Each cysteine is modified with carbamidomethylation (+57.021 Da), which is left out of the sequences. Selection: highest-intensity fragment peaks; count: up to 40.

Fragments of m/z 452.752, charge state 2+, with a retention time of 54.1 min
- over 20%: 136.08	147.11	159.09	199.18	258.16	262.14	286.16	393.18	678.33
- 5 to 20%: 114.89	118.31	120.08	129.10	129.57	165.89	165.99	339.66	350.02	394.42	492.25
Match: LIWVMDK 99%
Monoisotopic mass: 903.4888 Da
Bond coverage: 5 of 6
Source protein: Uncharacterized protein (Q70K07)
Position in protein: 48-54
Protein's organism: Bacillus amyloliquefaciens
Observed mass: 903.489 Da
Stretches of unproven order: none
Assignments:
y1 147.11
y2 262.14
y3 393.18
y4 492.25
y5 678.33
y1-H2O 129.10
a2 199.18
int(WV-CO) 258.16
int(WV) 286.16
immonium W 159.09

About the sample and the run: Sample origin: Bacillus amyloliquefaciens. Protein digestion was performed with trypsin. Instrument: Q Exactive.